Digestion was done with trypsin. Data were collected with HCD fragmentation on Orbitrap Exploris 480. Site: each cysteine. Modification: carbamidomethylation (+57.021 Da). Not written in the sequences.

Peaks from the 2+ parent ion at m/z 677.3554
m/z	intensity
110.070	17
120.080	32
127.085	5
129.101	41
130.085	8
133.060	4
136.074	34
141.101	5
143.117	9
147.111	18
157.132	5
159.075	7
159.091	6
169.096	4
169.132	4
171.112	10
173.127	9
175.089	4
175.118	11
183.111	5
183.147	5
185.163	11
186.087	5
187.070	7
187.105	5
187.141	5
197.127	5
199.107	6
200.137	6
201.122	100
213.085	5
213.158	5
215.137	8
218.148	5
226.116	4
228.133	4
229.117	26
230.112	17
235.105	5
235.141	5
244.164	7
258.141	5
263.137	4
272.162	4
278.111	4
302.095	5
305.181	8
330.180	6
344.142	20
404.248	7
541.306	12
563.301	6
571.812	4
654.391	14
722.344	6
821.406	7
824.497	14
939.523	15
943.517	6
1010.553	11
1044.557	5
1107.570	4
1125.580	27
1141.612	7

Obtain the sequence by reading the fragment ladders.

Precursor (2+) at m/z 677.3554: neutral mass 1352.696 Da.

Start at 19.018 (water plus a proton) and follow the y series from the C-terminus:
y1 147.111: +128.093 = K
y2 218.148: +71.037 = A
y3 305.181: +87.033 = S
y4 404.248: +99.067 = V
y5 541.306: +137.058 = H
y6 654.391: +113.085 = L/I
y8 824.497: +170.106 = a gap that may be A + V, or G + L/I (this step gives no order)
y9 939.523: +115.026 = D
y10 1010.553: +71.030 = A
y11 1125.580: +115.027 = D
MH+ exceeds the last y ion by 228.12, corresponding to a gap that may be D + L/I, or E + V (this step gives no order)

Series: b; read from: N-terminus; start: a proton (1.007):
b2 229.117: +228.110 = a gap that may be D + L/I, or E + V, or M + P (this step gives no order)
b3 344.142: +115.025 = D

That gives (228.110 Da)DAD(170.106 Da)LHVSAK; these steps do not settle the rest. Leu and Ile weigh the same, so both are written L.

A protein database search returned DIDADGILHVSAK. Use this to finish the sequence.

Gap 228.110 -> DI (228.111)
Gap 170.106 -> GI (170.106)
Peptide mass: 1352.694 Da (calculated).

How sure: 99%
Ions assigned: 147.111: y1 | 218.148: y2 | 305.181: y3 | 404.248: y4 | 541.306: y5 | 654.391: y6 | 824.497: y8 | 939.523: y9 | 1010.553: y10 | 1125.580: y11 | 563.301: y11++ | 229.117: b2 | 344.142: b3 | 129.101: y1-H2O | 130.085: y1-NH3 | 200.137: y2-H2O | 1107.570: y11-H2O | 201.122: a2 | 143.117: int(GI-CO) | 159.075: int(SA) | 169.096: int(VS-H2O) | 171.112: int(GI) | 187.070: int(DA) | 187.105: int(VS) | 258.141: int(VSA) | 302.095: int(DAD) | 110.070: immonium H